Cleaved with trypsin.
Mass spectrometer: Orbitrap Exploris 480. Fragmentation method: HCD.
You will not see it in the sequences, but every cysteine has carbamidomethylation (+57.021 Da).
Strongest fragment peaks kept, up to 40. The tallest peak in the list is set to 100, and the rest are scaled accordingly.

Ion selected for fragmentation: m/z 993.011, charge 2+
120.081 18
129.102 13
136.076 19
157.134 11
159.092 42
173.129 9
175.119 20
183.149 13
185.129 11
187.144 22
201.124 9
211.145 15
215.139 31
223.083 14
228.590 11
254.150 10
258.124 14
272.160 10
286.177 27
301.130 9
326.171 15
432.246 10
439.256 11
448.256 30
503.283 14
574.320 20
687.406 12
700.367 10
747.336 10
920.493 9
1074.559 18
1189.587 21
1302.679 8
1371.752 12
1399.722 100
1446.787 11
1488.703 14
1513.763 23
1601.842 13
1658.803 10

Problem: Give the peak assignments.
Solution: 432.246: y4+; 503.283: y5+; 574.320: y6+; 687.406: y7+; 1074.559: y10+; 1189.587: y11+; 1302.679: y12+; 1399.722: y13+; 700.367: y13++; 1513.763: y14+; 215.139: b2+; 286.177: b3+; 129.102: y1-H2O+; 187.144: a2+; 157.134: int(LA-CO); 183.149: int(PL-CO); 185.129: int(LA); 211.145: int(PL); 258.124: int(AW); 301.130: int(WN); 326.171: int(PLD); 159.092: immonium W

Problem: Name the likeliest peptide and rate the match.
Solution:
- TLAWNPLDSNWLAAGLDK (prob. 99%)

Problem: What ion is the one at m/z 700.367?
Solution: m/z 700.367 is identified as y13++, representing the last 13 residues (PLDSNWLAAGLDK), charge 2+.

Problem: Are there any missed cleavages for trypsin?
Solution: No, none.

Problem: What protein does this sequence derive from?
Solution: GATOR2 complex protein MIOS (MIOS, Q9NXC5), residues 118 to 135.